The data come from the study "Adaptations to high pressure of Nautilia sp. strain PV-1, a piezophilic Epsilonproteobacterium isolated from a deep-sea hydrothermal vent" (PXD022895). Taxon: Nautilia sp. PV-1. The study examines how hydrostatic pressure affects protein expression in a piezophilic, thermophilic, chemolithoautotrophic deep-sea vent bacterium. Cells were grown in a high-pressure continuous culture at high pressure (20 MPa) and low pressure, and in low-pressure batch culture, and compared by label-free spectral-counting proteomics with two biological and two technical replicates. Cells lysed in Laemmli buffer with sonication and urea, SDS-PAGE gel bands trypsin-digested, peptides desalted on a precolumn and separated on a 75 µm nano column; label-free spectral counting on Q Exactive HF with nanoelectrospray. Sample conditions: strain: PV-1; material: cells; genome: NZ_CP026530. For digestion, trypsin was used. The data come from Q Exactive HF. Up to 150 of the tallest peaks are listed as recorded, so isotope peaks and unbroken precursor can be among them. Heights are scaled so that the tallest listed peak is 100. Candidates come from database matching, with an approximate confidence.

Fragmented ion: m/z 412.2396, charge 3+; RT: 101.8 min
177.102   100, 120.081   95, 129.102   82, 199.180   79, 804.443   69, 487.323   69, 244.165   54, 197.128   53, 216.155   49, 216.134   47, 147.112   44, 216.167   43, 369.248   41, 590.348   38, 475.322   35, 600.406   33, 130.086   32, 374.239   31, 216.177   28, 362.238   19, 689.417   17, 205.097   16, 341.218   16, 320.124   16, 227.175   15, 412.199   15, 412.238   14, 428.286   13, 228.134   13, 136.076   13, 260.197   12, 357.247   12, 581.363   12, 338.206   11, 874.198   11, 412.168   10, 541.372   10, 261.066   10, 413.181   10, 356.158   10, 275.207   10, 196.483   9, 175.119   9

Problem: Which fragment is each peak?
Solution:
mz,ion
147.11,y1
275.21,y2
362.24,y3
475.32,y4
590.35,y5
689.42,y6
804.44,y7
227.18,b2
129.10,y1-H2O
130.09,y1-NH3
199.18,a2
412.24,prec³⁺
320.12,int. GFD
120.08,immonium F

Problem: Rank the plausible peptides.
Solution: IIGFDVDISKK
Chance of being right: 0.99